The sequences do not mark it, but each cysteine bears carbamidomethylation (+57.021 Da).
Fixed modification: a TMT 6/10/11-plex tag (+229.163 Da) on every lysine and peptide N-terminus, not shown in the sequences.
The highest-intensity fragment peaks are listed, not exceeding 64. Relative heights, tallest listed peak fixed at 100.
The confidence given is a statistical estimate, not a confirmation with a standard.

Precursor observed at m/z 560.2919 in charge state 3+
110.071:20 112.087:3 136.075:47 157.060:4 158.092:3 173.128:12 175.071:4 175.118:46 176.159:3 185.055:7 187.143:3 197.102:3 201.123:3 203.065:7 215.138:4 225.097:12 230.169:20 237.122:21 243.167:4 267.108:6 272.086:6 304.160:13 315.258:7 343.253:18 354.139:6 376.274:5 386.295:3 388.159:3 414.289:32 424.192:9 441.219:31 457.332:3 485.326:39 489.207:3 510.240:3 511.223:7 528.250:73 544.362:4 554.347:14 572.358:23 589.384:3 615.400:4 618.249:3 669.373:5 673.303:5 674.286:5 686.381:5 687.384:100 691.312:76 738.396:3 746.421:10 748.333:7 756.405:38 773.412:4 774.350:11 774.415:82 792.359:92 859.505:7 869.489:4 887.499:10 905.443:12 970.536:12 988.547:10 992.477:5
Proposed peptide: LAASDSLTYSHER
Certainty: 0.99
Modified residues: only the fixed ones | Chemical formula: C69[13C]4H116N19[15N]O25 | Explained intensity: 93% | Bonds covered: 12 of 12 | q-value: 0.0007 | Protein's organism: Nematostella vectensis | Measured neutral mass: 1677.854 Da
Peak annotations:
687.38 → b5
792.36 → y6
774.42 → b6
691.31 → y5
528.25 → y4
136.08 → immonium Y
175.12 → y1
485.33 → b3
756.41 → b6-H2O
414.29 → b2
441.22 → y3
572.36 → b4
230.17 → cleaved tag
110.07 → immonium H
343.25 → b1
554.35 → b4-H2O
304.16 → y2
173.13 → int. SL-CO
905.44 → y7
970.54 → b8-H2O
225.10 → int. SH
774.35 → y6-H2O
887.50 → b7
746.42 → a6
988.55 → b8
424.19 → y3-NH3
185.06 → int. SD-H2O
203.07 → int. SD
315.26 → a1
859.51 → a7
511.22 → y4-NH3
267.11 → int. HE
354.14 → int. SHE
674.29 → y5-NH3
669.37 → b5-H2O
673.30 → y5-H2O
992.48 → y8
869.49 → b7-H2O
215.14 → int. LT
544.36 → a4
175.07 → int. SD-CO
158.09 → y1-NH3
201.12 → int. SL
112.09 → immonium R-NH3
457.33 → a3
197.10 → int. SH-CO
388.16 → int. YSH
386.30 → a2
489.21 → int. TYSH
510.24 → y4-H2O
187.14 → int. LT-CO

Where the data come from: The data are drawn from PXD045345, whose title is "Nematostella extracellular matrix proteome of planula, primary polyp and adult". The sample derives from Nematostella vectensis. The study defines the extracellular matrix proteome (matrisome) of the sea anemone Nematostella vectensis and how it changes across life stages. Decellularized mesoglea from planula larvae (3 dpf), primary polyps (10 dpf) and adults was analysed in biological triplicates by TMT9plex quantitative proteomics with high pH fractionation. Recorded for this sample: material: decellularized mesoglea (extracellular matrix). Proteins were digested with trypsin. Spectra from Q Exactive.